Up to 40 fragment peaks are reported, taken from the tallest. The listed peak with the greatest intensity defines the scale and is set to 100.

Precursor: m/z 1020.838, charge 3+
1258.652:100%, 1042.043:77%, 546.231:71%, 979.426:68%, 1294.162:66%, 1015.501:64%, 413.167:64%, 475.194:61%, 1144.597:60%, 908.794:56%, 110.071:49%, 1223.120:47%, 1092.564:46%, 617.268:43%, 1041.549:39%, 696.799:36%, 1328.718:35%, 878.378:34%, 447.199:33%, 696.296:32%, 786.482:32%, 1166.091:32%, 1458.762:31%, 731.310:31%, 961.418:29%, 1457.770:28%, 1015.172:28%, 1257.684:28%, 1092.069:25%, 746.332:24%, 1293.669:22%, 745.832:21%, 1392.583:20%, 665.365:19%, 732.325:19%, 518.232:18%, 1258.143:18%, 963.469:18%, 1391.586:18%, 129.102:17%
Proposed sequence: SSYHAANFTPEADVLEAINEDLRKAGEL, 90%
Modified residues: none; Monoisotopic mass: 3059.4836 Da; Bond coverage: 13 of 27; Protein: Lipoyl synthase (lipA, B2UR33); Protein positions: 285-312; Protein's organism: Akkermansia muciniphila
Matched peaks:
imm. H	110.071
PEAD internal	413.167
a4	447.199
b4	475.194
a5	518.232
b5	546.231
b6	617.268
b13²⁺	696.296
b13²⁺ M+1	696.799
b7	731.310
b14²⁺	745.832
b14²⁺ M+1	746.332
y7	786.482
b8	878.378
b9-H2O	961.418
b9	979.426
y19²⁺	1041.549
y19²⁺ M+1	1042.043
y20²⁺	1092.069
y20²⁺ M+1	1092.564
y10	1144.597
y11	1257.684
y23²⁺	1258.143
y24²⁺	1293.669
y24²⁺ M+1	1294.162
y12	1328.718
b13	1391.586
b13 M+1	1392.583
y13	1457.770
y13 M+1	1458.762

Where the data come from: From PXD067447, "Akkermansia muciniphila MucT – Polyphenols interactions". Biological source: Akkermansia muciniphila ATCC BAA-835. Conditions of this sample: strain: MucT (ATCC BAA-835); material: cells; medium: basal medium; treatment: vehicle control; time: 21 h. Enzymatic digestion was performed using trypsin. Fragmentation by HCD; spectra measured on Orbitrap Exploris 480.